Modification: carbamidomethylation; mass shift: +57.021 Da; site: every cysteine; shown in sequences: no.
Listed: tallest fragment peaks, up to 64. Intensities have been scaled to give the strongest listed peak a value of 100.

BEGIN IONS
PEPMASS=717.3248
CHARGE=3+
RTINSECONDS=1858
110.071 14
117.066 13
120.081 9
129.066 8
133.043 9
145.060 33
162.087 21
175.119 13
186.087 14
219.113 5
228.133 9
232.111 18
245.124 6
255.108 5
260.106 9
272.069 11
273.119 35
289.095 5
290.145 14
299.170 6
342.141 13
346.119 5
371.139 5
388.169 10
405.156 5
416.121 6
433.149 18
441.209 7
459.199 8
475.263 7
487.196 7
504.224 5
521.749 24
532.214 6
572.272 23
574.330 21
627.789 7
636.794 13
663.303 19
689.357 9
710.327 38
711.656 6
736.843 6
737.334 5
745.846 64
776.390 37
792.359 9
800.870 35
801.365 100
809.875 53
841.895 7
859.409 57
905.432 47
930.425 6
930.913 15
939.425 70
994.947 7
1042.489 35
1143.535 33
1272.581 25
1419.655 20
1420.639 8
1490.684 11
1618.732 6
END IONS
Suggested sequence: SGQCVQAFETHESDVNSVR (confidence 99%)
Formula: C87H136N28O34S; Mass error: +1.5 ppm; Taxon: Mus musculus
Annotation:
110.071,immonium H
117.066,a2
120.081,immonium F
133.043,immonium C(cam)
145.060,b2
175.119,y1
186.087,int(GQ)
219.113,int(AF)
228.133,int(VQ)
232.111,int(CV-CO)
245.124,a3
255.108,b3-H2O
260.106,int(CV)
273.119,b3
289.095,int(QC)
299.170,int(VQA)
346.119,int(GQC)
405.156,a4
416.121,b4-NH3
433.149,b4
459.199,int(CVQA)
475.263,y4
504.224,a5
521.749,y9²⁺
532.214,b5
572.272,y10²⁺
574.330,y5
627.789,y11-H2O²⁺
636.794,y11²⁺
689.357,y6
710.327,y12²⁺
736.843,y13-H2O²⁺
737.334,y13-NH3²⁺
745.846,y13²⁺
776.390,y7
800.870,y14-H2O²⁺
801.365,y14-NH3²⁺
809.875,y14²⁺
859.409,y15²⁺
905.432,y8
930.425,y16-H2O²⁺
930.913,y16-NH3²⁺
939.425,y16²⁺
994.947,y17-NH3²⁺
1042.489,y9
1143.535,y10
1272.581,y11
1419.655,y12
1490.684,y13
1618.732,y14

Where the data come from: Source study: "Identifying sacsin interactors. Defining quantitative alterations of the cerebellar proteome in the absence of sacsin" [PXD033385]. Organisms in this study: Homo sapiens and Mus musculus. Conditions of this sample: strain: C57BL/6; material: cerebellum; genotype: Sacs knockout; extract: whole tissue lysate (8 M urea); method: Orbitrap Exploris 480. The digesting enzyme was trypsin. How were the ions fragmented? By HCD.